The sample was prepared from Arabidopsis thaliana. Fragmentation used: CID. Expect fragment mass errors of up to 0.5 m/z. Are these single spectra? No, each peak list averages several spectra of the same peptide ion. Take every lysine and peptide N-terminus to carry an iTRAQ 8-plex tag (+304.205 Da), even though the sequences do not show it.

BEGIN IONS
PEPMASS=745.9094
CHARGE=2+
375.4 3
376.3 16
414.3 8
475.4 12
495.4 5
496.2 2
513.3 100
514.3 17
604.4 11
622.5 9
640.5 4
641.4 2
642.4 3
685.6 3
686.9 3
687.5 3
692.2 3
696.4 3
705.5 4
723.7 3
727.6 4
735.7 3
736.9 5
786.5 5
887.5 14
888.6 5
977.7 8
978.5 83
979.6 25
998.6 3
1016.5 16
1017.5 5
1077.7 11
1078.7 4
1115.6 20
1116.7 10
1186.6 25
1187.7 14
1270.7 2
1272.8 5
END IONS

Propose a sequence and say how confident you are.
{"AVETTGDVPAAR": "99%"}

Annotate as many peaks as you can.
b1 = 376.3; y4 = 414.3; b2 = 475.4; y5-H2O = 495.4; y5 = 513.3; y5 iso1 = 514.3; b3 = 604.4; b4-H2O = 687.5; b4 = 705.5; precursor-H2O^2 = 736.9; y8 = 786.5; y9 = 887.5; y9 iso1 = 888.6; b7 = 978.5; b7 iso1 = 979.6; y10-H2O = 998.6; y10 = 1016.5; y10 iso1 = 1017.5; b8 = 1077.7; b8 iso1 = 1078.7; y11 = 1115.6; y11 iso1 = 1116.7

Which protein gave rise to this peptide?
Thiohydroximate-O-sulfate sulfur/sulfate-lyase (nitrile-forming) NSP5 (NSP5, Q93XW5), residues 211 to 222.